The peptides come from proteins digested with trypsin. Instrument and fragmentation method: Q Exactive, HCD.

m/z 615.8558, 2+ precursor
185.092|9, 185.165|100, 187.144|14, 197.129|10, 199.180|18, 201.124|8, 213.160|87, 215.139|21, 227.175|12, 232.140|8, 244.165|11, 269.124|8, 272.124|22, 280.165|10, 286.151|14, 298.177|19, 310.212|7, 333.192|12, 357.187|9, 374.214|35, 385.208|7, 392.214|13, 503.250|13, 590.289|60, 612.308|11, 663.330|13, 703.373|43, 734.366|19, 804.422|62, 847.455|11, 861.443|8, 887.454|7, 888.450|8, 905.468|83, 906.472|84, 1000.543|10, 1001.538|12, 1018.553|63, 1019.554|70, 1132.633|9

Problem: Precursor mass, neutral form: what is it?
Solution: The m/z less the proton mass (1.00728), all multiplied by 2, is 1229.697 Da.

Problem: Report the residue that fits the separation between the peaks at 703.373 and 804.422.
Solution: A residue mass of 101.048, that of threonine (T), matches the observed gap of 101.049.

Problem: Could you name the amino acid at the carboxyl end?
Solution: That is arginine (R).

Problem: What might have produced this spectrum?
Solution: VLLTTLSEAQR [secure]

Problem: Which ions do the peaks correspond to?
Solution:
| m/z | ion |
|---|---|
| 185.165 | a2 |
| 187.144 | int LT-CO |
| 197.129 | int LT-H2O |
| 199.180 | int LL-CO |
| 201.124 | int LS |
| 213.160 | b2 |
| 215.139 | int LT |
| 227.175 | int LL |
| 286.151 | y2-NH3 |
| 357.187 | y3-NH3 |
| 374.214 | y3 |
| 590.289 | y5 |
| 703.373 | y6 |
| 804.422 | y7 |
| 887.454 | y8-H2O |
| 888.450 | y8-NH3 |
| 905.468 | y8 |
| 906.472 | y8 iso1 |
| 1000.543 | y9-H2O |
| 1001.538 | y9-H2O iso1 |
| 1018.553 | y9 |
| 1019.554 | y9 iso1 |

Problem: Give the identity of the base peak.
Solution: What appears at m/z 185.165 is a2, namely the first 2 residues (VL), charge 1+, minus CO.